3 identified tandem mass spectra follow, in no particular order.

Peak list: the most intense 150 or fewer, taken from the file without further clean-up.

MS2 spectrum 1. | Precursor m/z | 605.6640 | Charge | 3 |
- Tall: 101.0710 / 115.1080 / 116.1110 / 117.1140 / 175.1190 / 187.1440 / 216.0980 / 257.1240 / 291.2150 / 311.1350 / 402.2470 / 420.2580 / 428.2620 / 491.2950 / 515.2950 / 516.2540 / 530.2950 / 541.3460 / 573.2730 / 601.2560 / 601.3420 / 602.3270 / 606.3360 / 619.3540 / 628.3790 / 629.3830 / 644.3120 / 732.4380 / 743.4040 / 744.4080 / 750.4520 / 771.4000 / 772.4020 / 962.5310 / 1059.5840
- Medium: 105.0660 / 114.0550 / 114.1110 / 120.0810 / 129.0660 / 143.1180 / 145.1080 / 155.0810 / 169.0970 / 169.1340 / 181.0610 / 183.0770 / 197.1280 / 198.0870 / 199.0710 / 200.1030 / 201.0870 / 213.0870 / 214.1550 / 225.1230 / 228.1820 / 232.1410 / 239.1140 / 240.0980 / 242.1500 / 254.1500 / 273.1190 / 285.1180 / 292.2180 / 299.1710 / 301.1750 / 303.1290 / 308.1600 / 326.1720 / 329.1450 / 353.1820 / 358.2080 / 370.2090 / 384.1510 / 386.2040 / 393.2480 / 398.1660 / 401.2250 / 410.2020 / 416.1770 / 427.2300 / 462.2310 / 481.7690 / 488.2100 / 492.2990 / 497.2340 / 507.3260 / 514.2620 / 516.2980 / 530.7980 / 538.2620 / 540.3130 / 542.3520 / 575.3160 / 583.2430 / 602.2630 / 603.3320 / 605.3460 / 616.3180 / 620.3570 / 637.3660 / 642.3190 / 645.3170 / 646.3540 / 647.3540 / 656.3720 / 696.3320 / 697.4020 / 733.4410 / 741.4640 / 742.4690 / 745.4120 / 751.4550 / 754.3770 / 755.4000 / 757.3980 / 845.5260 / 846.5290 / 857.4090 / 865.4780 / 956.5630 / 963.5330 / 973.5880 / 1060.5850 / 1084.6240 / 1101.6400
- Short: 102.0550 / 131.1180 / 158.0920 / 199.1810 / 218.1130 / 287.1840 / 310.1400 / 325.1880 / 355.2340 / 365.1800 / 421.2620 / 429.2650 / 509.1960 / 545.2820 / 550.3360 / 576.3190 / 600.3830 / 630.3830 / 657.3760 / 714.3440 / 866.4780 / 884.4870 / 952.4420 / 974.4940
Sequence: [Acetyl]-ASQSQGIQQLLQAEK[iTRAQ4plex]
Confidence in the match: near certain, 99%
PTMs: acetylation on the N-terminus and an iTRAQ 4-plex tag on K15 | Matched intensity: 42% | Cleavages seen: 12 of 14 | Residues whose order the peaks leave open: A1-S2, Q5-G6
Assigned peaks: y3 (491.2950), y1 (291.2150), y4 (619.3540), y4-NH3 (602.3270), y5 (732.4380), y2 (420.2580), b6 (601.2560), reporter ion (117.1140), y4-H2O (601.3420), reporter ion (116.1110), b3-H2O (311.1350), imm Q (101.0710), y2-H2O (402.2470), reporter ion (115.1080), reporter ion (114.1110), y5 isotope (733.4410), y6 (845.5260), y4-H2O++ (301.1750), y3 isotope (492.2990), internal-SQG (273.1190), y4 isotope (620.3570), b2-H2O (183.0770), b3 (329.1450), b2 (201.0870), internal-QGI (299.1710), b6-H2O (583.2430), y4-NH3 isotope (603.3320), b4 (416.1770), y7 (973.5880), internal-IQQ (370.2090), b4-H2O (398.1660), y5-NH3++ (358.2080), intact tag (145.1080), internal-SQGI (386.2040), b7-H2O (696.3320), internal-QGIQ (427.2300), internal-SQS (303.1290), y7-NH3 (956.5630), y8 (1101.6400), y1 isotope (292.2180), y6 isotope (846.5290), internal-SQS-H2O (285.1180), b6 isotope (602.2630), b9-H2O (952.4420), b7 (714.3440), internal-QLL (355.2340), imm E (102.0550), y2 isotope (421.2620)

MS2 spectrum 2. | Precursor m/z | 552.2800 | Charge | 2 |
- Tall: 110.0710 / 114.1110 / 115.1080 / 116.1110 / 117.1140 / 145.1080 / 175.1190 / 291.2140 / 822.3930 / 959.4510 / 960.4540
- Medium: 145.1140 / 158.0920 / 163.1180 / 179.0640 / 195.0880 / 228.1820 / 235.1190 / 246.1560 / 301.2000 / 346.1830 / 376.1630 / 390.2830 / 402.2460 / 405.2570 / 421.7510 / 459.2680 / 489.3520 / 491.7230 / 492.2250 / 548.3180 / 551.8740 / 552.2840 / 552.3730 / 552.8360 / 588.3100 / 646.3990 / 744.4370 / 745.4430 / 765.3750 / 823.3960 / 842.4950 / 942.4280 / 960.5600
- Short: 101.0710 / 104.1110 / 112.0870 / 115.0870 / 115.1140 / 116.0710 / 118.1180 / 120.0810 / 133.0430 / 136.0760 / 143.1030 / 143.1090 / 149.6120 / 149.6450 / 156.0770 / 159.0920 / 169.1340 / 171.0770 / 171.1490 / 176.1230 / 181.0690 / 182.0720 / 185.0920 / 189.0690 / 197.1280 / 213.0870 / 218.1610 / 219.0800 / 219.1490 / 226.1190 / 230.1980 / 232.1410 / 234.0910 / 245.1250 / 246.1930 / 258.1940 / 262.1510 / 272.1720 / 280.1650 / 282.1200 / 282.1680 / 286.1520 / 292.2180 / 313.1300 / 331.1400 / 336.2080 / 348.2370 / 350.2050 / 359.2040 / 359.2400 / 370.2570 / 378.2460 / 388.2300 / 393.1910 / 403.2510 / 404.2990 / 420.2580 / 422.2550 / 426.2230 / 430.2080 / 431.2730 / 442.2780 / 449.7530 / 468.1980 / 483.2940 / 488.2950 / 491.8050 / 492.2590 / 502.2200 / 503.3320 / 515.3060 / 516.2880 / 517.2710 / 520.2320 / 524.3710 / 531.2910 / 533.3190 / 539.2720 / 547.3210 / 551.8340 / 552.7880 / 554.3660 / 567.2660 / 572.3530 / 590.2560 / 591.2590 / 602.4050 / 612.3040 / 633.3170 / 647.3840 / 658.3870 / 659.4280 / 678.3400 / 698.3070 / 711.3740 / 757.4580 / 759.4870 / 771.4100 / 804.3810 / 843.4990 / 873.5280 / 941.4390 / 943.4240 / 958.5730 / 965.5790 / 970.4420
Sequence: [iTRAQ4plex]-HGSWVMSR
Confidence in the match: near certain, 99%
PTMs: an iTRAQ 4-plex tag on the N-terminus | Matched intensity: 48% | Cleavages seen: 7 of 7 | Residues whose order the peaks leave open: none
Assigned peaks: reporter ion (114.1110), reporter ion (115.1080), reporter ion (117.1140), reporter ion (116.1110), imm H (110.0710), y1 (175.1190), y7 (822.3930), intact tag (145.1080), precursor++ (552.2840), y7 isotope (823.3960), y1-NH3 (158.0920), y3-NH3 (376.1630), y6 (765.3750), internal-GSW-H2O (313.1300), precursor++ isotope (552.7880), y3 (393.1910), internal-GSWV (430.2080), imm W (159.0920), reporter ion (115.1140), b1 (282.1680), b5 (711.3740), y2-NH3 (245.1250), internal-GSW (331.1400), y2 (262.1510), y4 (492.2590), b4 (612.3040), b3 (426.2230), y5 (678.3400), imm R-NH3 (112.0870), y7-H2O (804.3810), reporter ion isotope (118.1180), y1 isotope (176.1230)

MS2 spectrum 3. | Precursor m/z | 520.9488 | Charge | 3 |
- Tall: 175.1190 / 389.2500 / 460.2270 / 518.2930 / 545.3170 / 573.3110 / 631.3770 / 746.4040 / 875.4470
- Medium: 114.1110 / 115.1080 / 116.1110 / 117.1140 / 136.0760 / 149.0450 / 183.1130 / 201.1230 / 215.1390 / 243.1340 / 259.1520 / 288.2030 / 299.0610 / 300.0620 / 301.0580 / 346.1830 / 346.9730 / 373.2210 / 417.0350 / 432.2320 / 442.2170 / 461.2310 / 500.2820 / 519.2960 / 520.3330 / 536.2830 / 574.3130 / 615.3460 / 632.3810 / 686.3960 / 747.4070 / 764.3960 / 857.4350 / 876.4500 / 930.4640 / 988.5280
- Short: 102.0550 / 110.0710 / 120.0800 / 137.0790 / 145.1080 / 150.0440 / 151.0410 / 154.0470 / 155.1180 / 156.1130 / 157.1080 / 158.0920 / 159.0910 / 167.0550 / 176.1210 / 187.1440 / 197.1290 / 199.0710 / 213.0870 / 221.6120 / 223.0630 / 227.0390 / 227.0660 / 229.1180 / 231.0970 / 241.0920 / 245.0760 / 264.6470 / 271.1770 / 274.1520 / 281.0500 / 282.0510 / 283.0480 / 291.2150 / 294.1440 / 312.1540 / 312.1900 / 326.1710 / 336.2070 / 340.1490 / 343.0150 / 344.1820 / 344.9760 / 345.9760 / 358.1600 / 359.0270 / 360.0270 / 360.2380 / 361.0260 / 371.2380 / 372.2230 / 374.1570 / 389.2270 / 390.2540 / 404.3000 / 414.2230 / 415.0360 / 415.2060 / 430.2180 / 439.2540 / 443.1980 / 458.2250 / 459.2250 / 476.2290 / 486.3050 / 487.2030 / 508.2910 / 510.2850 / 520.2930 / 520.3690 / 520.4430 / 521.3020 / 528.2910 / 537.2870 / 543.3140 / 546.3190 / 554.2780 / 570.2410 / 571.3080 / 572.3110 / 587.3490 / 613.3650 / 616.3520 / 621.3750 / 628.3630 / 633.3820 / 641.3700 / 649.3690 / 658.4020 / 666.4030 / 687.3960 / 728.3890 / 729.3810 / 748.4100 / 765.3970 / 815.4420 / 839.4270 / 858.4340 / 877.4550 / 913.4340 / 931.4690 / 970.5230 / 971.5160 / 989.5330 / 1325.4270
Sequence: [iTRAQ4plex]-NSNILEDLETLR
Confidence in the match: near certain, 99%
PTMs: an iTRAQ 4-plex tag on the N-terminus | Matched intensity: 72% | Cleavages seen: 11 of 11 | Residues whose order the peaks leave open: none
Assigned peaks: b3 (460.2270), b4 (573.3110), y7 (875.4470), y6 (746.4040), y4 (518.2930), y5 (631.3770), a4 (545.3170), y3 (389.2500), y1 (175.1190), y7 isotope (876.4500), b4 isotope (574.3130), b3 isotope (461.2310), reporter ion (115.1080), reporter ion (117.1140), b5 (686.3960), y7-H2O (857.4350), internal-DL-CO (201.1230), reporter ion (114.1110), reporter ion (116.1110), b7 (930.4640), y6 isotope (747.4070), internal-TL (215.1390), y5 isotope (632.3810), a3 (432.2320), b3-H2O (442.2170), internal-LE (243.1340), y8 (988.5280), b1 (259.1520), y4-H2O (500.2820), y4 isotope (519.2960), y2 (288.2030), b2 (346.1830), y2-NH3 (271.1770), y1-NH3 (158.0920), imm E (102.0550), internal-LED (358.1600), internal-ED-H2O (227.0660), internal-ED (245.0760), y3 isotope (390.2540), internal-TL-CO (187.1440), y3-NH3 (372.2230), y7-H2O isotope (858.4340), a4 isotope (546.3190), intact tag (145.1080), internal-LET-H2O (326.1710), b7 isotope (931.4690), internal-DL (229.1180), internal-LED-H2O (340.1490), y5-H2O (613.3650), b6 (815.4420), y8 isotope (989.5330), y7 2nd isotope (877.4550), internal-ET (231.0970), b5 isotope (687.3960), internal-ET-H2O (213.0870), y6 2nd isotope (748.4100), y5 2nd isotope (633.3820), b3-NH3 (443.1980), internal-LET (344.1820), internal-TL-H2O (197.1290), y6-H2O (728.3890), b7-NH3 (913.4340), a5 (658.4020), y8-H2O (970.5230), internal-EDLE (487.2030), y3-H2O (371.2380), y1 isotope (176.1210), y1-H2O (157.1080), y6-NH3 (729.3810)

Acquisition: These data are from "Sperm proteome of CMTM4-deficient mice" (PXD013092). The specimen is from Mus musculus. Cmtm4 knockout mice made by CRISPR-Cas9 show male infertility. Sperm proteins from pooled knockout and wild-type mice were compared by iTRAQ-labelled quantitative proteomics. The sample: material: sperm; itraq mix: Cmtm4 knockout and wild type. Proteolysis was carried out with trypsin. Note that the instrument was Q Exactive.